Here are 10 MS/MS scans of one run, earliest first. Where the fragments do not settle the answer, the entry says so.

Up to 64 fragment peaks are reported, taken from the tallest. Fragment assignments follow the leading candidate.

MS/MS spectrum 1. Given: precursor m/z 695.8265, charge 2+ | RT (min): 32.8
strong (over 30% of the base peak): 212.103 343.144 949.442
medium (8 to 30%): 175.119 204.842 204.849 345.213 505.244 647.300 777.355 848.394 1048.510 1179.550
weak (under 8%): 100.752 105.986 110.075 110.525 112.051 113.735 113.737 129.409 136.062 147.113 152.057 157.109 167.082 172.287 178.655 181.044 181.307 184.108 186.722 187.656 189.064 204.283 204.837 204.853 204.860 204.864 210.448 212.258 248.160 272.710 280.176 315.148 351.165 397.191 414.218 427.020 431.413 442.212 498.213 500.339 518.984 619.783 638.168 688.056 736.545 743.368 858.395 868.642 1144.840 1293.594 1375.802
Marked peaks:
| m/z | ion |
|---|---|
| 147.11 | y1 |
| 248.16 | y2 |
| 345.21 | y3 |
| 505.24 | y4 |
| 777.36 | y7 |
| 848.39 | y8 |
| 949.44 | y9 |
| 1048.51 | y10 |
| 1179.55 | y11 |
| 1293.59 | y12 |
| 647.30 | y12^2 |
| 212.10 | b2 |
| 343.14 | b3 |
| 442.21 | b4 |
| 184.11 | a2 |
| 315.15 | a3 |
| 414.22 | a4 |
Peptide: PNMVTAGQSC(cam)PTK
Conf.: 0.99

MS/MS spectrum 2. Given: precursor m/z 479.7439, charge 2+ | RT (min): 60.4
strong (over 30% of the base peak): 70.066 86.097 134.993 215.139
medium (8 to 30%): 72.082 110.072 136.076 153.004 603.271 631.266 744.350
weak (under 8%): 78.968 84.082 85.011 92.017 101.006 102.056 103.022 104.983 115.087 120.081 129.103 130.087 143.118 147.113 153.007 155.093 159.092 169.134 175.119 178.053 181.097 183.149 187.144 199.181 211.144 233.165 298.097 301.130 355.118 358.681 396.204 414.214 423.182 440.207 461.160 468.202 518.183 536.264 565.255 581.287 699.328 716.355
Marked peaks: nothing assigned
Peptide: unidentified

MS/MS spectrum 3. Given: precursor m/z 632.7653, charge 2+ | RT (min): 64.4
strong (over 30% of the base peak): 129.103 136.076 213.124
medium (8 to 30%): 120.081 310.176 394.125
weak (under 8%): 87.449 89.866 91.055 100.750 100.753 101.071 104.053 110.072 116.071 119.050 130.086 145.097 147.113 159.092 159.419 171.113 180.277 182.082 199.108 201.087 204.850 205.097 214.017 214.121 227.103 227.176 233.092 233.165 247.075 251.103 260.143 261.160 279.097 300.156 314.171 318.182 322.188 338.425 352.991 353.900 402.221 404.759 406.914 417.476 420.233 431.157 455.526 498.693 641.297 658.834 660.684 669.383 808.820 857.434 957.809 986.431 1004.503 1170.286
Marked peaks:
| m/z | ion |
|---|---|
| 182.08 | y1 |
| 310.18 | y2 |
| 641.30 | y5 |
| 986.43 | y8 |
| 279.10 | b2 |
| 394.13 | b3 |
| 251.10 | a2 |
| 300.16 | int(VEA) |
| 104.05 | imm M |
| 136.08 | imm Y |
Peptide: YDDMVEAMKY
Conf.: 0.55

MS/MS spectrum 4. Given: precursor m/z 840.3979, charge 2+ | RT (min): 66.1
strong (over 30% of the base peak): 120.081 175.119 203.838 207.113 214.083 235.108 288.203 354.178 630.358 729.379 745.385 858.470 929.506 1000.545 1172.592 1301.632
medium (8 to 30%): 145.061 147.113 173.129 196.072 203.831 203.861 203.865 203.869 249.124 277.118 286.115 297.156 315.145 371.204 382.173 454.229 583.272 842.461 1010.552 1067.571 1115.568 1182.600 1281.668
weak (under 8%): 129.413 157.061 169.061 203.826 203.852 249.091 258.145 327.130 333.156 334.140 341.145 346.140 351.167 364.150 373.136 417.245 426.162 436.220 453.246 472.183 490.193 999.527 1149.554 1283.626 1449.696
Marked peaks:
| m/z | ion |
|---|---|
| 175.12 | y1 |
| 288.20 | y2 |
| 417.25 | y3 |
| 630.36 | y5 |
| 745.39 | y6 |
| 858.47 | y7 |
| 929.51 | y8 |
| 1000.55 | y9 |
| 1115.57 | y10 |
| 1172.59 | y11 |
| 1301.63 | y12 |
| 145.06 | b2 |
| 1283.63 | y12-H2O |
| 214.08 | b3-H2O |
| 490.19 | b5-H2O |
| 207.11 | int(SF-CO) |
| 235.11 | int(SF) |
| 249.12 | int(FQ(deam)-CO) |
| 277.12 | int(FQ(deam)) |
| 334.14 | int(FQ(deam)G) |
| 346.14 | int(SFQ(deam)-H2O) |
| 364.15 | int(SFQ(deam)) |
| 373.14 | int(Q(deam)GDA) |
| 120.08 | imm F |
Peptide: GSSFQ(deam)GDAAIDNVEIR
Conf.: 0.90

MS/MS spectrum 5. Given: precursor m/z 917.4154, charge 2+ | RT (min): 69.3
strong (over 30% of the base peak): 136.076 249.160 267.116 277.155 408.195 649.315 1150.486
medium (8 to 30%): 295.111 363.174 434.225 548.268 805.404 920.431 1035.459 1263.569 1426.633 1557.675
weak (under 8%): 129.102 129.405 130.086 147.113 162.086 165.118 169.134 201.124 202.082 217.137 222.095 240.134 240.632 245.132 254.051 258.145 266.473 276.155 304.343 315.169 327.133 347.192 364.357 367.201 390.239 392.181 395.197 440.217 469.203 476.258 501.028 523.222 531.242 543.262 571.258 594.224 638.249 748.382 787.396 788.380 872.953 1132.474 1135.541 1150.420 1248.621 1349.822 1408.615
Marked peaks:
| m/z | ion |
|---|---|
| 147.11 | y1 |
| 1263.57 | y10 |
| 1426.63 | y11 |
| 295.11 | b2 |
| 408.20 | b3 |
| 571.26 | b4 |
| 129.10 | y1-H2O |
| 130.09 | y1-NH3 |
| 267.12 | a2 |
| 543.26 | a4 |
| 440.22 | int(YLY) |
| 136.08 | imm Y |
Peptide: MYLYQQIHTM(ox)NPEK with a sodium ion in place of a proton (+21.982 Da); the site is not settled
Conf.: 0.35

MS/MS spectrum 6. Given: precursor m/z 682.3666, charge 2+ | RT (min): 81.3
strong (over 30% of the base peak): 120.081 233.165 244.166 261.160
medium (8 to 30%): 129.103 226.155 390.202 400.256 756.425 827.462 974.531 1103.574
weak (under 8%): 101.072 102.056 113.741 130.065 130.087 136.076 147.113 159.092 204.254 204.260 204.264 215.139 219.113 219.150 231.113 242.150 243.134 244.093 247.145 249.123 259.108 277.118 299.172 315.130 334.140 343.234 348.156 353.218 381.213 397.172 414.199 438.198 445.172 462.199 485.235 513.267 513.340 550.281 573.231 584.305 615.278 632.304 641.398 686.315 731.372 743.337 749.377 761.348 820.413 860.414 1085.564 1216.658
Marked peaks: nothing assigned
Peptide: no confident match

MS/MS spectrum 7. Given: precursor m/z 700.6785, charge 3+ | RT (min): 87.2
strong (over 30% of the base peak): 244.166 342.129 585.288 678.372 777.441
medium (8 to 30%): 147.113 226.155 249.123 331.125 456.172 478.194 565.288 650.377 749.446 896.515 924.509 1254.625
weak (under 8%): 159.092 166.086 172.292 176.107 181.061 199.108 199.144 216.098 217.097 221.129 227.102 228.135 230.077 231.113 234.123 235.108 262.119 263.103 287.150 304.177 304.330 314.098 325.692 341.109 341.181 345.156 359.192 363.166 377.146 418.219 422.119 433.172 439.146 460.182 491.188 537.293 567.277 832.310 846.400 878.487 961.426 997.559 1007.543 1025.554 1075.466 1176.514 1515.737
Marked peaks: nothing assigned
Peptide: not identified

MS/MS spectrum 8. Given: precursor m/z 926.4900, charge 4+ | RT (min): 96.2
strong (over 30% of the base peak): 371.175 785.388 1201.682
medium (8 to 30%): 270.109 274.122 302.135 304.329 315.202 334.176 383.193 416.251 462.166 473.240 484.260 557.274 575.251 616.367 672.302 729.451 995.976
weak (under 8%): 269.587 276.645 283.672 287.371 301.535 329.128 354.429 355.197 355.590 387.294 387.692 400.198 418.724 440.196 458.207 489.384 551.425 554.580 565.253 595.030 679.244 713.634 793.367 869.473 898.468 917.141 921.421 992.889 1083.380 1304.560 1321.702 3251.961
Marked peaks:
| m/z | ion |
|---|---|
| 315.20 | y3 |
| 416.25 | y4 |
| 616.37 | y6 |
| 729.45 | y7 |
| 1201.68 | y11 |
| 484.26 | b4 |
| 785.39 | b7 |
| 898.47 | b8 |
| 270.11 | int(PDG) |
| 302.14 | int(SVD) |
| 355.20 | int(IPSG) |
| 371.18 | int(PIC(cam)) |
| 383.19 | int(PDGI) |
| 458.21 | int(PIC(cam)S) |
| 462.17 | int(C(cam)SVD) |
| 473.24 | int(PDFL) |
| 557.27 | int(PIC(cam)SV) |
| 565.25 | int(PSGWH) |
| 672.30 | int(PIC(cam)SVD) |
Peptide: IPIC(cam)SVDIPSGWHVEQGNPDGIKPDFLISLTAPK picked at isotope +2
Conf.: 0.55

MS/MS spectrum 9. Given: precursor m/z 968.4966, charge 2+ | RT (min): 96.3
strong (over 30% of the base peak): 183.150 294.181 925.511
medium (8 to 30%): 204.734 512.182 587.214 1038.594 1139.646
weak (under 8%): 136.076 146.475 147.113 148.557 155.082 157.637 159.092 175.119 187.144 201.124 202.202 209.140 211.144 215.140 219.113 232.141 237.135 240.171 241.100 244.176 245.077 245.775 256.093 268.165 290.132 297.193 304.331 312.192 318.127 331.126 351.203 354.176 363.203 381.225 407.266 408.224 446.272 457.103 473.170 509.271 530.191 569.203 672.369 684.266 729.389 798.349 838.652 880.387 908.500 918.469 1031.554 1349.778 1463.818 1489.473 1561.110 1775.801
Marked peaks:
| m/z | ion |
|---|---|
| 175.12 | y1 |
| 232.14 | y2 |
| 446.27 | y4 |
| 672.37 | y6 |
| 729.39 | y7 |
| 925.51 | y9 |
| 1038.59 | y10 |
| 1139.65 | y11 |
| 1349.78 | y13 |
| 1463.82 | y15 |
| 473.17 | b4 |
| 530.19 | b5 |
| 587.21 | b6 |
| 684.27 | b7 |
| 512.18 | b5-H2O |
| 569.20 | b6-H2O |
| 880.39 | b9-H2O |
| 155.08 | int(GP) |
| 183.15 | int(PI-CO) |
| 187.14 | int(IT-CO) |
| 211.14 | int(PI) |
| 215.14 | int(IT) |
| 268.17 | int(GPI) |
| 294.18 | int(PIT-H2O) |
| 312.19 | int(PIT) |
| 331.13 | int(DTGG) |
| 351.20 | int(PVGP) |
Peptide: C(pyrocam)IDTGGPITIPVGPETLGR
Conf.: 0.70

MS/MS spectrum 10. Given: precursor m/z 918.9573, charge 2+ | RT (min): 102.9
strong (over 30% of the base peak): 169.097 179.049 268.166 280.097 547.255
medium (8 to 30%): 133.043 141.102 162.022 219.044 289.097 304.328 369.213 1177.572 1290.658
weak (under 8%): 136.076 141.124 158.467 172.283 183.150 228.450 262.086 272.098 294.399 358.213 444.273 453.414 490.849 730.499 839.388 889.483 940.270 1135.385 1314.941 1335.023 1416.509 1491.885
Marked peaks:
| m/z | ion |
|---|---|
| 179.05 | y1 |
| 280.10 | y2 |
| 547.26 | y5 |
| 889.48 | b8 |
| 1177.57 | b10 |
| 1290.66 | b11 |
| 262.09 | y2-H2O |
| 183.15 | a2 |
| 141.10 | int(PA-CO) |
| 169.10 | int(PA) |
| 268.17 | int(PAV) |
| 289.10 | int(C(cam)Q) |
| 358.21 | int(PIF) |
| 369.21 | int(PAVT) |
| 133.04 | imm C(cam) |
Peptide: IPIFMSSLC(cam)QLPAVTC(cam)
Conf.: 0.90

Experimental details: Cleavage enzyme: trypsin. The instrument in this experiment was Q Exactive.